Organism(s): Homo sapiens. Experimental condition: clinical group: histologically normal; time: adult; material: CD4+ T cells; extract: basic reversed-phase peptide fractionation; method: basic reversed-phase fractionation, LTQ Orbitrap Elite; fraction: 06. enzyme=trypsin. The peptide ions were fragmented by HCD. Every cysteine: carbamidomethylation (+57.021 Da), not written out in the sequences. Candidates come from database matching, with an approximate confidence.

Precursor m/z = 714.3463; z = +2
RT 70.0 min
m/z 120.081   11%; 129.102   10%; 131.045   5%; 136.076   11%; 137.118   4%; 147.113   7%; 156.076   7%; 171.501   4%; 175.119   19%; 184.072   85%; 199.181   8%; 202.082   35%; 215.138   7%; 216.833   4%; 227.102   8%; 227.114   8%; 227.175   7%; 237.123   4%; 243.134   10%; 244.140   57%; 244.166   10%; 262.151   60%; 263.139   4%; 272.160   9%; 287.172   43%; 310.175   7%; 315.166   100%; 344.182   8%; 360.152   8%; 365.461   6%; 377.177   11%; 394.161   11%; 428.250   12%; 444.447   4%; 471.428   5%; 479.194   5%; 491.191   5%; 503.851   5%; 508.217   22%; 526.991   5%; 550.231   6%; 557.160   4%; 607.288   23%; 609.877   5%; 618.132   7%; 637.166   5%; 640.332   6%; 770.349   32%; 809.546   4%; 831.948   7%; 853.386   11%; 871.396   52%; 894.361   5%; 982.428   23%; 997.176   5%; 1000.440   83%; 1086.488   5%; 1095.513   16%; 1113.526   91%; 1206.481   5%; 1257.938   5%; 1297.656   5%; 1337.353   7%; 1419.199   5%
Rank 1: [+43.0058]-SAIIETYVMDSR (0.99)
Molecular formula: C60H98N16O22S
Monoisotopic mass: 1426.6762 Da
Precursor error: +1.3 ppm
Matched intensity: 82%
Backbone bonds with an ion: 11 of 11
Protein match: GRIP1-associated protein 1 (GRIPAP1, Q4V328)
Residues: 747-758
Precursor neutral mass: 1426.678 Da
Peaks accounted for:
- b1+, 131.045
- Y immonium, 136.076
- y1+, 175.119
- b2-H2O+, 184.072
- II-CO internal, 199.181
- b2+, 202.082
- IE-CO internal, 215.138
- II internal, 227.175
- IE internal, 243.134
- y2-H2O+, 244.140
- y2+, 262.151
- YV internal, 263.139
- a3+, 287.172
- b3+, 315.166
- IET internal, 344.182
- y3-NH3+, 360.152
- y3+, 377.177
- ETY internal, 394.161
- b4+, 428.250
- y4-NH3+, 491.191
- y4+, 508.217
- y5+, 607.288
- b6-H2O+, 640.332
- y6+, 770.349
- y7-H2O+, 853.386
- y7+, 871.396
- y8-H2O+, 982.428
- y8+, 1000.440
- y9-H2O+, 1095.513
- y9+, 1113.526
- y11+, 1297.656